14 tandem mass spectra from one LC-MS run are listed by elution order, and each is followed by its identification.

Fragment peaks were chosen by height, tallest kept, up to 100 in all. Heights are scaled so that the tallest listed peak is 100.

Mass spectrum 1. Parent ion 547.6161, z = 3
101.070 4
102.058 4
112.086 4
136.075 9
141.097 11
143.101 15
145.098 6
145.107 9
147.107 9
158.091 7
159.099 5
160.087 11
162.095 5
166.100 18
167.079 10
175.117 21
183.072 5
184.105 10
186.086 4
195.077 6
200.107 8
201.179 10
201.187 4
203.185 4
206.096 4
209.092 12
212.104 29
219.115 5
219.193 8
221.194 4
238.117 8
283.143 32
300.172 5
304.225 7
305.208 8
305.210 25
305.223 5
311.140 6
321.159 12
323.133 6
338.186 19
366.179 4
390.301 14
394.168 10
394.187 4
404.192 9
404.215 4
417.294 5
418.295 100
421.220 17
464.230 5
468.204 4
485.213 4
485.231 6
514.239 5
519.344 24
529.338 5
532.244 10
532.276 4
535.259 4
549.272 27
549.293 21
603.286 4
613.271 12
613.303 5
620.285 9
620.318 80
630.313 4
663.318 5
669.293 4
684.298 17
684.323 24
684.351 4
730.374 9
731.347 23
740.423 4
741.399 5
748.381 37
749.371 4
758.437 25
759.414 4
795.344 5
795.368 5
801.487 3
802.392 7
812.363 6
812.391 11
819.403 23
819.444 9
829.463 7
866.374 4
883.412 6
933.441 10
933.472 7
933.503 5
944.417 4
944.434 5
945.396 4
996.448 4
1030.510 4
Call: [iTRAQ8plex]-LEPNAQAQM[Oxidation]YR
Conf.: confident
Elemental formula: C63[13C]7H113N20[15N]O22S | Intensity explained: 38% | Organism: Felis catus | Observed mass: 1639.826 Da
Fragment annotation: 418.30: b1; 549.27: y4-CH4SO; 305.21: whole tag; 758.44: b4; 519.34: a2; 684.32: y5; 819.40: y7-CH4SO; 175.12: y1; 338.19: y2; 421.22: y3-CH4SO; 390.30: a1; 613.27: y4; 321.16: y2-NH3; 136.08: imm. Y; 158.09: y1-NH3; 829.46: b5; 812.36: y6; 883.41: y7; 529.34: b2-H2O; 741.40: b4-NH3; 795.34: y6-NH3; 112.09: imm. R-NH3; 101.07: imm. Q; 485.21: y3; 740.42: b4-H2O; 866.37: y7-NH3

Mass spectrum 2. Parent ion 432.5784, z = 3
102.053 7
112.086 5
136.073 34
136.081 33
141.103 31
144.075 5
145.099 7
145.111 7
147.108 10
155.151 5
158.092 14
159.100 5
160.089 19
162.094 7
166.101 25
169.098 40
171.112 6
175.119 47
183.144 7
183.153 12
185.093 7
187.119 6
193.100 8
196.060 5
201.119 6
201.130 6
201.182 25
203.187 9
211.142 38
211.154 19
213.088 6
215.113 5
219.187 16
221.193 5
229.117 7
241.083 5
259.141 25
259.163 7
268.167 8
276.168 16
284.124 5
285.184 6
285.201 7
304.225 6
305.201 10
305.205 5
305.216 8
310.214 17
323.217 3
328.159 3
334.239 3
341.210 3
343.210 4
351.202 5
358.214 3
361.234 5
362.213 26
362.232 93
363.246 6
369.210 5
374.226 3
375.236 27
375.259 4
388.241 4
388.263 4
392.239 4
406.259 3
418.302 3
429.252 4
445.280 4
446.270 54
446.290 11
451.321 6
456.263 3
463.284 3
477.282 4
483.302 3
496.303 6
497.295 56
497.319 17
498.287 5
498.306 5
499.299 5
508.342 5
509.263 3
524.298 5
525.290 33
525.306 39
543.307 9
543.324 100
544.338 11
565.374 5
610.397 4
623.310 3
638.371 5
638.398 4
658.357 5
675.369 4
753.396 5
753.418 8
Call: [iTRAQ8plex]-GYLDPAVTR
Conf.: confident
Elemental formula: C51[13C]7H94N15[15N]O17 | Intensity explained: 52% | Organism: Felis catus | Observed mass: 1294.713 Da
Fragment annotation: 543.32: y5; 362.23: b1; 497.30: a2; 446.27: y4; 175.12: y1; 169.10: internal-PA; 525.31: y5-H2O; 525.29: b2; 141.10: internal-PA-CO; 375.24: y3; 259.14: y2-NH3; 276.17: y2; 158.09: y1-NH3; 268.17: internal-PAV; 753.42: b4; 185.09: internal-DP-CO; 229.12: internal-LD; 171.11: internal-AV; 213.09: internal-DP; 284.12: internal-DPA; 638.37: b3; 369.21: internal-PAVT; 112.09: imm. R-NH3; 658.36: y6; 429.25: y4-NH3; 610.40: a3; 334.24: a1; 358.21: y3-NH3

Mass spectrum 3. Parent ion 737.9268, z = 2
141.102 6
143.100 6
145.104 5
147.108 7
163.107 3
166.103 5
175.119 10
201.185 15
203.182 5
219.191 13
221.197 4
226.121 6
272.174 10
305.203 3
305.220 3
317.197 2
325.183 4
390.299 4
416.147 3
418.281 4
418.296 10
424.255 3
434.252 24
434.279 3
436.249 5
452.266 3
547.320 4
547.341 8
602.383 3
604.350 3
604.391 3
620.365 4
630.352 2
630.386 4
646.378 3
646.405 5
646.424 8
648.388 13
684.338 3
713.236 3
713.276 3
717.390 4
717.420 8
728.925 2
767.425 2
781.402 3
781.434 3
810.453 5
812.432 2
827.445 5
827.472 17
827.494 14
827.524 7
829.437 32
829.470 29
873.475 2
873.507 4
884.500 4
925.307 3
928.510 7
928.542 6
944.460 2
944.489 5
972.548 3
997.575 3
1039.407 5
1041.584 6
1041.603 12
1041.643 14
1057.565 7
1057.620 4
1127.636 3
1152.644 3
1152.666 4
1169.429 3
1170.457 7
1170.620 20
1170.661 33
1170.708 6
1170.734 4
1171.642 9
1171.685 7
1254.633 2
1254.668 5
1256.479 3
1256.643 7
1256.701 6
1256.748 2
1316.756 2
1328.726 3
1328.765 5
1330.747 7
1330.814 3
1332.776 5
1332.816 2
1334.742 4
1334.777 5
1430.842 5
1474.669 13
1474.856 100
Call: [iTRAQ8plex]-LIDPQTQVTR
Conf.: probable
Elemental formula: C57[13C]7H111N18[15N]O20 | Intensity explained: 25% | Observed mass: 1473.839 Da
Fragment annotation: 1474.86: p; 829.44: y7; 175.12: y1; 418.30: b1; 1057.57: y9; 646.41: b3; 944.49: y8; 390.30: a1; 604.35: y5; 972.55: b6; 728.93: p-H2O^2+; 812.43: y7-NH3

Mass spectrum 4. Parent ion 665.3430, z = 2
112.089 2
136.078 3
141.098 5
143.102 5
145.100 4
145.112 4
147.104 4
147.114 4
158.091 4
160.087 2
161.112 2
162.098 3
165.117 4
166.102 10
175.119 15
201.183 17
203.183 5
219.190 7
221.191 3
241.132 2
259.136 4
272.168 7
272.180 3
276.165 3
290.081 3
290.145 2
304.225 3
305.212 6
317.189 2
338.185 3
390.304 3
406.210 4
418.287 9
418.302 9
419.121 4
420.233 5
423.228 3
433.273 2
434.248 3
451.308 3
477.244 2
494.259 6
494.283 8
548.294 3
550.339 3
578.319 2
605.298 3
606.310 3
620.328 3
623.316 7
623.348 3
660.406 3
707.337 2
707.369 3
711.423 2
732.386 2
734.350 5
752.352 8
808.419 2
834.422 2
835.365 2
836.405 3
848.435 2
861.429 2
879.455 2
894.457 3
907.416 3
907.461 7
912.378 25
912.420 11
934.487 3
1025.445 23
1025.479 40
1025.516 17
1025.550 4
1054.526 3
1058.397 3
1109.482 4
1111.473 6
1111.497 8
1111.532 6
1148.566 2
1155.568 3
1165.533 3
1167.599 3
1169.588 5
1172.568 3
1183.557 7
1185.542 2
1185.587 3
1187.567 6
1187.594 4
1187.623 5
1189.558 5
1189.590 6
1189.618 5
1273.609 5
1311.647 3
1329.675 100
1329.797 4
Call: [iTRAQ8plex]-IC[Carbamidomethyl]EEAFTR
Conf.: confident
Elemental formula: C50[13C]7H92N15[15N]O18S | Intensity explained: 37% | Organism: Felis catus | Observed mass: 1328.671 Da
Fragment annotation: 1329.68: p; 912.38: y7; 175.12: y1; 418.30: b1; 752.35: y6; 623.32: y5; 907.46: b5; 305.21: whole tag; 734.35: y6-H2O; 158.09: y1-NH3; 406.21: y3-NH3; 259.14: y2-NH3; 707.37: b3; 836.41: b4; 605.30: y5-H2O; 390.30: a1; 550.34: a2; 276.17: y2; 1054.53: b6; 1155.57: b7; 423.23: y3; 477.24: y4-NH3; 808.42: a4; 578.32: b2; 879.46: a5

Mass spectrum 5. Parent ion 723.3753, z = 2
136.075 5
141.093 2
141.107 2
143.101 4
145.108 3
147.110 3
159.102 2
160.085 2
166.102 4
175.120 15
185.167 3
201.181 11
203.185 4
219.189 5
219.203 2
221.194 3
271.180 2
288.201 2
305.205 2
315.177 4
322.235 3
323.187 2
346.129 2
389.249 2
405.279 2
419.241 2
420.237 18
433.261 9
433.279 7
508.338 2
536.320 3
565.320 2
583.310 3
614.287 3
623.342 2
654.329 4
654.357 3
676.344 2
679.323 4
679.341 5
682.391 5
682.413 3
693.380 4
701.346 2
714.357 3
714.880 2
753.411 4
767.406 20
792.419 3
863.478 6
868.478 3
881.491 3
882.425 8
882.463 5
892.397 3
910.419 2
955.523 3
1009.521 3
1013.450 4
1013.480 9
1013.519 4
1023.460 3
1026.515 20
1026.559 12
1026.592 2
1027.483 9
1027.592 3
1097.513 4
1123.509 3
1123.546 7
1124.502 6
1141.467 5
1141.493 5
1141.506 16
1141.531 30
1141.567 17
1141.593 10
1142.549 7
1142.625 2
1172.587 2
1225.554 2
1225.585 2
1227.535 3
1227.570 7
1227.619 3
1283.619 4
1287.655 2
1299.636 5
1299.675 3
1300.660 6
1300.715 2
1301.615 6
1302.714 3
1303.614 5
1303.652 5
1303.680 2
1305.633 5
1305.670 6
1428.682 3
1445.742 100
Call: [iTRAQ8plex]-QMDGSSFTLR
Conf.: confident
Elemental formula: C54[13C]7H100N17[15N]O20S | Intensity explained: 33% | Organism: Felis catus | Observed mass: 1444.736 Da
Fragment annotation: 1445.74: p; 767.41: y7; 1141.51: b8-NH3; 175.12: y1; 1013.48: y9; 882.43: y8; 433.28: b1; 679.34: b3; 892.40: b6-H2O; 714.36: p-H2O^2+; 536.32: y4; 389.25: y3; 910.42: b6; 288.20: y2; 405.28: a1; 623.34: y5; 271.18: y2-NH3

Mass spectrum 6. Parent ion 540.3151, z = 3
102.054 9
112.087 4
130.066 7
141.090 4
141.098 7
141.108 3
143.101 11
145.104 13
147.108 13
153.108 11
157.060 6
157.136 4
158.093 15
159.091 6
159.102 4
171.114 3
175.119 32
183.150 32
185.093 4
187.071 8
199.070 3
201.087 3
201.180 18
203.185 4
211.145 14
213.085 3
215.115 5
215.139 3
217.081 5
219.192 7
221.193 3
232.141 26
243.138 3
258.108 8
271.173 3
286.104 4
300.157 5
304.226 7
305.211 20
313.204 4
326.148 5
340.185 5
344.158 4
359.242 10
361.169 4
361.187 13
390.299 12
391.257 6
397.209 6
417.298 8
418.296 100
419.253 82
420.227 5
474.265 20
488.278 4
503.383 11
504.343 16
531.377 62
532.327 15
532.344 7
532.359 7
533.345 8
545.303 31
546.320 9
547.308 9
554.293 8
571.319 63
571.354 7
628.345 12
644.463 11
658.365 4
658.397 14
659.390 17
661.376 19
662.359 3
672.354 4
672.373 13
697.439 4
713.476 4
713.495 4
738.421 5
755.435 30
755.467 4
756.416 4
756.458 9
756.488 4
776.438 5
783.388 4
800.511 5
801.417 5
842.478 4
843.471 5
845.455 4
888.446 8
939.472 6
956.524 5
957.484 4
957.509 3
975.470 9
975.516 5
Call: [iTRAQ8plex]-LLLSSETPIEGR
Conf.: confident
Elemental formula: C64[13C]7H123N18[15N]O23 | Intensity explained: 43% | Organism: Felis catus | Observed mass: 1617.923 Da
Fragment annotation: 418.30: b1; 571.32: y5; 531.38: b2; 175.12: y1; 232.14: y2; 474.27: y4; 305.21: whole tag; 158.09: y1-NH3; 672.37: y6; 361.19: y3; 390.30: a1; 644.46: b3; 503.38: a2; 102.05: imm. E; 975.47: y9; 554.29: y5-NH3; 888.45: y8; 397.21: internal-PIEG; 801.42: y7; 215.12: y2-NH3; 300.16: internal-IEG; 800.51: b5-H2O; 340.19: internal-PIE; 344.16: y3-NH3; 783.39: y7-H2O; 112.09: imm. R-NH3; 713.50: b4-H2O

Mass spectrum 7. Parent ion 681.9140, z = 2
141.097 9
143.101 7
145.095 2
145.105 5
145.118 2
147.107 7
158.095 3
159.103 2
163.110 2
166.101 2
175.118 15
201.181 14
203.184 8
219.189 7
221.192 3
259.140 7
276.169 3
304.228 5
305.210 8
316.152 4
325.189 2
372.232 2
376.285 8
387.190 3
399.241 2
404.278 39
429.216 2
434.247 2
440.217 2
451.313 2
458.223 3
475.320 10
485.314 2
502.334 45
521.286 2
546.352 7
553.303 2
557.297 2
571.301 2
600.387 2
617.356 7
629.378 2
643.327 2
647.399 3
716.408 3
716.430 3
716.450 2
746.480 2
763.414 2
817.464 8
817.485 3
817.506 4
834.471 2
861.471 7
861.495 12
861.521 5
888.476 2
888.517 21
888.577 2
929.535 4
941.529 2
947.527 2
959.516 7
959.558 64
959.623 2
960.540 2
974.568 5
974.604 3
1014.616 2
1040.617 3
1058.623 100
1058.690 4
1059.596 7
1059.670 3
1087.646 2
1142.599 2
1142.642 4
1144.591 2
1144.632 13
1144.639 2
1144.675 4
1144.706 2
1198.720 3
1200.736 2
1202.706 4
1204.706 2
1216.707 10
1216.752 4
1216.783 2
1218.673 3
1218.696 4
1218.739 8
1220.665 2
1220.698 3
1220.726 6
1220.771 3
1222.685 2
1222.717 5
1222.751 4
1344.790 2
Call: [iTRAQ8plex]-VAATVDLITR
Conf.: confident
Elemental formula: C53[13C]7H107N16[15N]O18 | Intensity explained: 42% | Organism: Felis catus | Observed mass: 1361.813 Da
Fragment annotation: 959.56: y9; 502.33: y4; 404.28: b1; 888.52: y8; 175.12: y1; 861.50: b6; 475.32: b2; 305.21: whole tag; 376.29: a1; 546.35: b3; 259.14: y2-NH3; 617.36: y5; 974.57: b7; 316.15: internal-TVD; 1059.67: a8; 276.17: y2; 716.43: y6; 817.49: y7; 158.10: y1-NH3; 647.40: b4; 485.31: y4-NH3; 746.48: b5; 941.53: y9-H2O; 1087.65: b8

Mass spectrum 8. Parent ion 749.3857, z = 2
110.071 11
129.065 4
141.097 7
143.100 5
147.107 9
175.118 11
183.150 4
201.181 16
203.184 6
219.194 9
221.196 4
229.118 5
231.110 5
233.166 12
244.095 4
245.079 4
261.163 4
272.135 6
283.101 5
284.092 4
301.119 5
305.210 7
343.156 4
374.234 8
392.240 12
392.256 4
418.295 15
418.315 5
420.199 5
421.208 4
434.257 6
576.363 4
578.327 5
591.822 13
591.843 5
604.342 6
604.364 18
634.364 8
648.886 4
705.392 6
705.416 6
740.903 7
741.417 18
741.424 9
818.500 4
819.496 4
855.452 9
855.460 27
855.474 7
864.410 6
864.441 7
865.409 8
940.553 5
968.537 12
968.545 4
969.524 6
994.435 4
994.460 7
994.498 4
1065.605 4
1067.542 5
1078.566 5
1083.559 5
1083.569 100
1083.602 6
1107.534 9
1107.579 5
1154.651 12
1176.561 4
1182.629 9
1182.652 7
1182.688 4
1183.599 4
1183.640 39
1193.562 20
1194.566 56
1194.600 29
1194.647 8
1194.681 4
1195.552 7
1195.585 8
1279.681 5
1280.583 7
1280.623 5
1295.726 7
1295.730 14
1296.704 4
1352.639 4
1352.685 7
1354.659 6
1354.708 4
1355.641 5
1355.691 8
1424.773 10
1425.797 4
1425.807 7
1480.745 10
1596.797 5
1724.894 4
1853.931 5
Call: [iTRAQ8plex]-SIEALMEMNR
Conf.: probable
Elemental formula: C55[13C]7H108N17[15N]O20S2 | Intensity explained: 8% | Organism: Felis catus | Observed mass: 1496.757 Da
Fragment annotation: 392.24: b1; 175.12: y1; 634.36: b3; 305.21: whole tag; 272.14: y2-NH3; 705.42: b4; 864.41: y7; 420.20: y3; 1078.57: b7; 819.50: b5 iso1; 818.50: b5

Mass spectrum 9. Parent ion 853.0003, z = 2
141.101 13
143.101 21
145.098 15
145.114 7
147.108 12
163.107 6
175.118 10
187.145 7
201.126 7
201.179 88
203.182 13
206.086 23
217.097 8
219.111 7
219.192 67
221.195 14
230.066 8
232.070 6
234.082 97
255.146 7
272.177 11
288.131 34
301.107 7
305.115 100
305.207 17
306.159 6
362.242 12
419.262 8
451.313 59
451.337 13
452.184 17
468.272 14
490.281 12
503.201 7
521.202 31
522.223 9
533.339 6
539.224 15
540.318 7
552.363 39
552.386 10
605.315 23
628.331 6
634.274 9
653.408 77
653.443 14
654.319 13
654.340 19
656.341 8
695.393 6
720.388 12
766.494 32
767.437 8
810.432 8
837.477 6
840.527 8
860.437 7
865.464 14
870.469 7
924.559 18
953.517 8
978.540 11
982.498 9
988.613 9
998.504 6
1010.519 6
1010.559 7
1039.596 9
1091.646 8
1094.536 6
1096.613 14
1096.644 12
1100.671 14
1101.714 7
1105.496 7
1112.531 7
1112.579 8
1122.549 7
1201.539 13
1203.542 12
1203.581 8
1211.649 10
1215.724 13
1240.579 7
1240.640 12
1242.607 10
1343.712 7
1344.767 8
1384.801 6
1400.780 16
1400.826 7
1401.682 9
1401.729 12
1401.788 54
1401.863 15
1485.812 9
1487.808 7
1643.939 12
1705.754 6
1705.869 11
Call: [iTRAQ8plex]-GQDIFIIQTIPR
Conf.: probable
Elemental formula: C71[13C]7H129N20[15N]O21 | Intensity explained: 8% | Organism: Felis catus | Observed mass: 1703.986 Da
Fragment annotation: 605.32: b3; 1100.67: y9; 865.46: b5; 1215.72: y10; 978.54: b6; 272.18: y2; 175.12: y1; 1091.65: b7; 840.53: y7; 255.15: y2-NH3; 837.48: a5

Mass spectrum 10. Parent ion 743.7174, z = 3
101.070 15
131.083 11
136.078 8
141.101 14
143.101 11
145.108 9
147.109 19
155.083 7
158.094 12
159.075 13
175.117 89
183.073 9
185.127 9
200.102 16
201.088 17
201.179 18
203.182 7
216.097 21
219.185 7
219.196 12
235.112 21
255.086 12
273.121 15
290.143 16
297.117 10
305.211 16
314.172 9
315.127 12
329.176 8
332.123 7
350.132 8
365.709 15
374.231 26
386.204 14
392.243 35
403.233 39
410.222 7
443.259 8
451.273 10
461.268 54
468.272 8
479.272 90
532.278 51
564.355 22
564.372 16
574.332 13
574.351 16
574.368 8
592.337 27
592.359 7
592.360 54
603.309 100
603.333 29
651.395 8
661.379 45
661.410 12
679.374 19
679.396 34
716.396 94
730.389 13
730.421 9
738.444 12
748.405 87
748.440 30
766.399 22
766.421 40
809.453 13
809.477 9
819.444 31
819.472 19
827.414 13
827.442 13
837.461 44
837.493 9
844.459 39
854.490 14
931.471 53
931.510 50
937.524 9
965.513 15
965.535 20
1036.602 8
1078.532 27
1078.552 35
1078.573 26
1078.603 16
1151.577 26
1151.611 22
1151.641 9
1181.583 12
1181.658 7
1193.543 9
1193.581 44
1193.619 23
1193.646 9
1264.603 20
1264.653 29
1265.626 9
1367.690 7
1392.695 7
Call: [iTRAQ8plex]-SSLSSAQADFSQLAELDR
Conf.: confident
Elemental formula: C87[13C]7H153N26[15N]O35 | Intensity explained: 63% | Organism: Felis catus | Observed mass: 2228.130 Da
Fragment annotation: 603.31: y5; 716.40: y6; 479.27: b2; 175.12: y1; 748.41: b5-H2O; 461.27: b2-H2O; 592.36: b3; 931.47: y8; 532.28: y4; 661.38: b4-H2O; 1193.58: y10; 837.46: b6; 766.42: b5; 844.46: y7; 403.23: y3; 392.24: b1; 1078.55: y9; 679.40: b4; 819.44: b6-H2O; 1151.58: b9; 216.10: internal-SQ; 1264.60: y11; 201.09: internal-AE; 305.21: whole tag; 200.10: internal-AQ; 290.14: y2; 564.37: a3; 574.35: b3-H2O; 273.12: y2-NH3; 965.51: b7; 101.07: imm. Q; 386.20: y3-NH3; 159.08: internal-SA; 827.41: y7-NH3; 158.09: y1-NH3; 315.13: internal-QAD; 131.08: internal-SA-CO; 314.17: internal-LAE; 185.13: internal-LA; 937.52: a7; 350.13: internal-DFS; 651.40: a4; 1392.70: y12; 1367.69: b11-H2O; 332.12: internal-DFS-H2O

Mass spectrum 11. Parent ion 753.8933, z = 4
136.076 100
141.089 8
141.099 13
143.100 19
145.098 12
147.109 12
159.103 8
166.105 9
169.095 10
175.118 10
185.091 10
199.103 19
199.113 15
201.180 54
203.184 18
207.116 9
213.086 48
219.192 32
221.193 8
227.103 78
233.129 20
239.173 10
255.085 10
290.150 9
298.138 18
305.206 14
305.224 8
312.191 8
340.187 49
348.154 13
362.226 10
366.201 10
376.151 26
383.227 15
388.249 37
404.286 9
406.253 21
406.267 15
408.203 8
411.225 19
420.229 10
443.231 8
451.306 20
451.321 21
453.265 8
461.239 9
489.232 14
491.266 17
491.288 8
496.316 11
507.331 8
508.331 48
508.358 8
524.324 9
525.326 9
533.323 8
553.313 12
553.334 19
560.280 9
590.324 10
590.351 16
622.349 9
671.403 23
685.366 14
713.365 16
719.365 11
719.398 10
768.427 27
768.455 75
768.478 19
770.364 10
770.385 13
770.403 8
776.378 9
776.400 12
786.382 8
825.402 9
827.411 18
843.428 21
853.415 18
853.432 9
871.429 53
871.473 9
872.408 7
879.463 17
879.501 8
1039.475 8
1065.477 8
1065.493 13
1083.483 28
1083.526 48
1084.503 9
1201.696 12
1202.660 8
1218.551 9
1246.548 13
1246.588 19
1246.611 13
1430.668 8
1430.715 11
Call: [iTRAQ8plex]-TFC[Carbamidomethyl]GTPDYIAPEIIAYQPYGK[iTRAQ8plex]
Conf.: confident
Elemental formula: C126[13C]14H210N30[15N]2O39S | Intensity explained: 36% | Observed mass: 3011.544 Da
Fragment annotation: 136.08: imm. Y; 768.46: y4; 871.43: b5; 340.19: internal-PEI; 508.33: y2; 1083.53: b7; 376.15: internal-PDY; 671.40: y3; 451.32: y1; 1246.59: b8; 553.33: b2; 411.23: internal-IAPE; 853.42: b5-H2O; 713.37: b3; 406.27: b1; 685.37: a3; 770.39: b4; 1065.49: b7-H2O; 1430.72: b10; 525.33: a2; 622.35: y8^2+; 879.50: y5-NH3

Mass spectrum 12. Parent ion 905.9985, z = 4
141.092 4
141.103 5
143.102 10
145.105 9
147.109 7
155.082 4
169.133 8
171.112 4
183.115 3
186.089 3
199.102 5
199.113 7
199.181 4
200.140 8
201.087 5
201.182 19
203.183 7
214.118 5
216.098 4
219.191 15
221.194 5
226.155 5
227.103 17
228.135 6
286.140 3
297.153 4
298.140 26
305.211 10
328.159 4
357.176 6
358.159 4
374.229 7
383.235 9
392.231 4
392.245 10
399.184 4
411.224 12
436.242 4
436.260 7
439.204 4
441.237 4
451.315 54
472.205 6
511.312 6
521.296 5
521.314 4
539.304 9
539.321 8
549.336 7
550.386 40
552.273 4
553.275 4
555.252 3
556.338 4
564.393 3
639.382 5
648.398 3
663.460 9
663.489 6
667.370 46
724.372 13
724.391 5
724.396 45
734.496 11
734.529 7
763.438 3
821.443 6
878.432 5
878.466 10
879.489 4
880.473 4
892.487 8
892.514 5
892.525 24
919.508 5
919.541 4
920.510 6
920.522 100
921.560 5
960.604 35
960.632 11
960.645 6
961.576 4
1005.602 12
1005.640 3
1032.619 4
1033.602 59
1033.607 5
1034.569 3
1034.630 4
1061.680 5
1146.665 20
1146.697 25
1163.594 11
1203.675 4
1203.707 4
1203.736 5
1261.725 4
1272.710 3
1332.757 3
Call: [iTRAQ8plex]-SFQGPVLIGSSQGGVNIEDVAAETPEAIVK[iTRAQ8plex]
Conf.: confident
Elemental formula: C146[13C]14H262N40[15N]2O52 | Intensity explained: 44% | Organism: Felis catus | Observed mass: 3619.965 Da
Fragment annotation: 1033.60: b7; 451.32: y1; 667.37: b3; 550.39: y2; 960.60: y6; 298.14: internal-PEA; 1146.70: b8; 411.22: internal-PEAI; 1005.60: a7; 734.50: y4; 392.25: b1; 305.21: whole tag; 663.46: y3; 539.32: b2; 511.31: a2; 472.21: internal-NIED; 357.18: internal-NIE; 920.51: b6; 821.44: b5; 521.30: b2-H2O; 214.12: internal-GGV; 892.51: a6; 639.38: a3; 724.39: b4; 358.16: internal-IED; 1203.71: b9; 328.16: internal-GGVN; 1261.73: y9; 399.18: internal-AETP; 286.14: internal-DVA; 1332.76: y10; 1272.71: b10-H2O

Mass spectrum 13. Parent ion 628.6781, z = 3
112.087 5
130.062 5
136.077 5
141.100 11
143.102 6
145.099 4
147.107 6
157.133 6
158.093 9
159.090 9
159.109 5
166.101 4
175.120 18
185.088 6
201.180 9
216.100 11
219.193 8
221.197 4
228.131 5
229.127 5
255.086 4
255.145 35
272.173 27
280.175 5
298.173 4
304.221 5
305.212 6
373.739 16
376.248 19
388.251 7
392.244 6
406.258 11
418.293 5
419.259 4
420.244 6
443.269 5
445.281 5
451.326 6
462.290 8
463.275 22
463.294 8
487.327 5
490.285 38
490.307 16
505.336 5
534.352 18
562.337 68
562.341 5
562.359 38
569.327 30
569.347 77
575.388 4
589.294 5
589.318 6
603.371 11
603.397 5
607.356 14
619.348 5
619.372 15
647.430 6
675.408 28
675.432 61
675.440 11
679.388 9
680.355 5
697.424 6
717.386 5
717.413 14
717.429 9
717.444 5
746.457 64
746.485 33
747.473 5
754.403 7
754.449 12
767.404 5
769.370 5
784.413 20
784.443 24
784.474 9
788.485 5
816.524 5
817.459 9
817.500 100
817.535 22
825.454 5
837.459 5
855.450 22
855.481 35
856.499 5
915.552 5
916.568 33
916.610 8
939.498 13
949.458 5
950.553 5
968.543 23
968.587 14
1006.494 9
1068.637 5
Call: [iTRAQ8plex]-ANINVENAFFTLAR
Conf.: probable
Elemental formula: C78[13C]7H134N23[15N]O24 | Intensity explained: 12% | Organism: Felis catus | Observed mass: 1883.012 Da
Fragment annotation: 490.29: b2; 376.25: b1; 175.12: y1; 717.41: b4; 607.36: y5; 939.50: y8; 603.37: b3; 158.09: y1-NH3; 462.29: a2; 305.21: whole tag; 112.09: imm. R-NH3; 229.13: y2-NH3; 825.45: y7

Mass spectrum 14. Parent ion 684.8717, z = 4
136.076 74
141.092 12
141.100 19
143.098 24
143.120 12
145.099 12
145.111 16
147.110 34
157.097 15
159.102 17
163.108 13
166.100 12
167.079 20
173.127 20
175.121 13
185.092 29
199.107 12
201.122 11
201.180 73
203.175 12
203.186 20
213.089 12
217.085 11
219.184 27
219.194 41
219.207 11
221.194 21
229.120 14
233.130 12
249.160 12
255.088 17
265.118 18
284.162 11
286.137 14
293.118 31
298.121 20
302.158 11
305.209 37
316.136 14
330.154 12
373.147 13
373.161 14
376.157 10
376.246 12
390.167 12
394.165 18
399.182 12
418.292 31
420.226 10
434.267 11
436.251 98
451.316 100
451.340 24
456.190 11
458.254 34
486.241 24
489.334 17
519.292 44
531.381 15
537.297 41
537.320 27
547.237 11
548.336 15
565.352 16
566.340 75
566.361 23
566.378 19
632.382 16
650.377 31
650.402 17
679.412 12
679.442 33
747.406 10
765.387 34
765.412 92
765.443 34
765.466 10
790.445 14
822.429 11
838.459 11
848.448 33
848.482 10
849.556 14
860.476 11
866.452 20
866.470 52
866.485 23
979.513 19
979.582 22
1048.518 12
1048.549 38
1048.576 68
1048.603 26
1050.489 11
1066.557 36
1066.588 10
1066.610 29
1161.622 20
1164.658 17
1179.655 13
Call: [iTRAQ8plex]-MTLDTLSIYETPSMGLLDK[iTRAQ8plex]
Conf.: confident
Elemental formula: C107[13C]14H202N26[15N]2O38S2 | Intensity explained: 36% | Organism: Felis catus | Observed mass: 2735.458 Da
Fragment annotation: 451.32: y1; 436.25: b1; 765.41: b4; 566.34: y2; 136.08: imm. Y; 1048.58: b7-H2O; 519.29: b2-H2O; 537.30: b2; 305.21: whole tag; 679.44: y3; 848.45: b5-H2O; 650.38: b3; 866.45: b5; 1164.66: y8; 632.38: b3-H2O; 548.34: y2-H2O; 286.14: internal-TPS; 1179.66: b8; 838.46: a5; 1066.59: b7; 747.41: b4-H2O

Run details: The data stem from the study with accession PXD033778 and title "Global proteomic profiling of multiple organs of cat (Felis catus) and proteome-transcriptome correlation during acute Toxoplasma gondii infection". The sample was prepared from Felis catus. Conditions of this sample: time: 7 days post-infection. The digest was prepared with trypsin. Note that the instrument was TripleTOF 5600.